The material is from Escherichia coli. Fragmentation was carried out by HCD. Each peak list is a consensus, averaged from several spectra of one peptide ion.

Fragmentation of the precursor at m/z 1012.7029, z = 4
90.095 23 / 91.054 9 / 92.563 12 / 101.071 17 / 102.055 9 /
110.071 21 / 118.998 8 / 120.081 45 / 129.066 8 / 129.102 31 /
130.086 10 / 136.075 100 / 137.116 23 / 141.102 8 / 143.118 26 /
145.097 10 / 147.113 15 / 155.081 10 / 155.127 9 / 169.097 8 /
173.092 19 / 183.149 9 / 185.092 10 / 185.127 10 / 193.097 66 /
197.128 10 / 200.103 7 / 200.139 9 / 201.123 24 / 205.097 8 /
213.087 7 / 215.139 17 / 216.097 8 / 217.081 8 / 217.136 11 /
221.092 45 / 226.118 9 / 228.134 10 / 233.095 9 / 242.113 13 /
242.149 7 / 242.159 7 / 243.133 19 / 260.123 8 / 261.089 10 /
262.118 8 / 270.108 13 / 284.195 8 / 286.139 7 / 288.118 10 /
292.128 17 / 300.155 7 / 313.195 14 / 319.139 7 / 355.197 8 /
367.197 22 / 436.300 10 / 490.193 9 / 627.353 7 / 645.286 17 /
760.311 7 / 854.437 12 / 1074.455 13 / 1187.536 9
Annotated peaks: 102.055 [imm E], 110.071 [imm H], 120.081 [imm F], 129.102 [y(1)-H2O], 130.086 [y(1)-NH3], 136.075 [imm Y], 147.113 [y(1)], 193.097 [a(2)], 221.092 [b(2)], 270.108 [int(ATD-H2O)], 284.195 [int(IGI)], 286.139 [int(DGI)], 288.118 [int(ATD)], 292.128 [b(3)], 300.155 [int(GIE)], 319.139 [int(SCK)], 367.197 [y(3)], 490.193 [b(5)-H2O], 645.286 [y(5)], 760.311 [y(6)]
Proposed peptide: GYATDIEMIGIEDGIVEFHRNN[Deamidated]ETTSCKYDYDGYK
Probability correct: 30%
Other contenders: GYATDIEMIGIEDGIVEFHRN[Deamidated]NETTSCKYDYDGYK, 30%